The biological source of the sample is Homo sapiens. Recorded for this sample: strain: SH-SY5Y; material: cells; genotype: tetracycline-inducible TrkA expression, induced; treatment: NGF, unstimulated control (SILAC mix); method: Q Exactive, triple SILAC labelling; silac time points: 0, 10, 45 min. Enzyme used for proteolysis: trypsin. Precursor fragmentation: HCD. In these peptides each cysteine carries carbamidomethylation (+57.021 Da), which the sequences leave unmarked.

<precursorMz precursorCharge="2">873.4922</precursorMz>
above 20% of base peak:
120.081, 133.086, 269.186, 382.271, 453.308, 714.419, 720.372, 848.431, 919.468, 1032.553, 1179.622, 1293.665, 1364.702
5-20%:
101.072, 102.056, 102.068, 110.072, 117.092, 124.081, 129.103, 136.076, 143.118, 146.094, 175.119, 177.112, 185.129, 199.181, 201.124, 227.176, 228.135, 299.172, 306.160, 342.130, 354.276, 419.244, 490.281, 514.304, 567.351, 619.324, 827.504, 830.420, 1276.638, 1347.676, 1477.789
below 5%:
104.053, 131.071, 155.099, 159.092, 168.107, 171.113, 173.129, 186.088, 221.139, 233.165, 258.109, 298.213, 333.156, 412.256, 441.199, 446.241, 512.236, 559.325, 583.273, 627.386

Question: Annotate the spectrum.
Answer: y1+ +R 175.119, y2+ +M 306.160, y3+ +L 419.244, y4+ +A 490.281, y5+ +E 619.324, y6+ +T 720.372, y7+ +Q 848.431, y8+ +A 919.468, y9+ +L 1032.553, y10+ +F 1179.622, y11+ +N 1293.665, y12+ +A 1364.702, y13+ +L 1477.789, b2+ +[Acetyl]-IL 269.186, b3+ +L 382.271, b4+ +A 453.308, b5+ +N 567.351, b6+ +F 714.419, b7+ +L 827.504, y7-H2O+ 830.420, y11-NH3+ 1276.638, y12-NH3+ 1347.676, a3+ 354.276, LA internal 185.129, AN internal 186.088, LL-CO internal 199.181, LL internal 227.176, LLA internal 298.213, LAN internal 299.172, ANF internal 333.156, LLAN internal 412.256, LANF internal 446.241, Q immonium 101.072, E immonium 102.056, M immonium 104.053, F immonium 120.081

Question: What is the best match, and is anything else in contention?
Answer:
#1 [Acetyl]-ILLANFLAQTEALMR - 0.99